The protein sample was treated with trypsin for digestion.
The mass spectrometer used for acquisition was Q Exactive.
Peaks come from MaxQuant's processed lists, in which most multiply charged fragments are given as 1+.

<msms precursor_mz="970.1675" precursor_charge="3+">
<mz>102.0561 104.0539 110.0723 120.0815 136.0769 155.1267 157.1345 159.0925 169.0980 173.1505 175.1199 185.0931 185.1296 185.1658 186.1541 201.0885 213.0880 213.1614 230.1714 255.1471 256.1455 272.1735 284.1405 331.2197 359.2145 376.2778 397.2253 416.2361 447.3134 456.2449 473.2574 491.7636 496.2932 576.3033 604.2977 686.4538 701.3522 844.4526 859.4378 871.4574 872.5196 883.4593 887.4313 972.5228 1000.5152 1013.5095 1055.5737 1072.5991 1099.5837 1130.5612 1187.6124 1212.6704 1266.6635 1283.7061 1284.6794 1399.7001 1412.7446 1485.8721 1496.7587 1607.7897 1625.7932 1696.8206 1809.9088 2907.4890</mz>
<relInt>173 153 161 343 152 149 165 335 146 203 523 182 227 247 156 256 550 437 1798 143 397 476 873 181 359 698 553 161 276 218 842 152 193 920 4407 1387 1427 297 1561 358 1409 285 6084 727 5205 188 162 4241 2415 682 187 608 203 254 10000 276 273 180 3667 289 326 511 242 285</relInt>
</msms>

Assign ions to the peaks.
175.1199 -> y1, 272.1735 -> y2, 686.4538 -> y4, 872.5196 -> y6, 1072.5991 -> y8, 1284.6794 -> y10, 1399.7001 -> y11, 1496.7587 -> y12, 1625.7932 -> y13, 1809.9088 -> y15, 359.2145 -> b1, 416.2361 -> b2, 473.2574 -> b3, 604.2977 -> b4, 701.3522 -> b5, 887.4313 -> b6, 1000.5152 -> b7, 1099.5837 -> b8, 1212.6704 -> b9, 1283.7061 -> b10, 1412.7446 -> b11, 255.1471 -> y2-NH3, 1055.5737 -> y8-NH3, 1266.6635 -> y10-H2O, 1607.7897 -> y13-H2O, 331.2197 -> a1, 576.3033 -> a4, 859.4378 -> a6, 972.5228 -> a7, 157.1345 -> LA-CO internal, 185.0931 -> PD-CO internal, 185.1296 -> LA internal, 185.1658 -> LV-CO internal, 201.0885 -> AE internal, 213.0880 -> PD internal, 213.1614 -> LV internal, 256.1455 -> PW-CO internal, 284.1405 -> PW internal, 397.2253 -> PWL internal, 496.2932 -> PWLV internal, 102.0561 -> imm(E), 104.0539 -> imm(M), 159.0925 -> imm(W), 230.1714 -> whole tag

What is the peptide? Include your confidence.
(tmt)-EGGMPWLVLAEPDPDAEGEGK(tmt)PR [99%]

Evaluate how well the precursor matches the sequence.
Referenced to the computed m/z of 970.1687, the error is -1.2 ppm.

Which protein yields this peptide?
UDP-N-acetylmuramoylalanine--D-glutamate ligase (murD, Q0K6M2), residues 272 to 294.

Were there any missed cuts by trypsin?
No missed cleavages.

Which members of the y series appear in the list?
y1, y2, y4, y6, y8, y10, y11, y12, y13 and y15.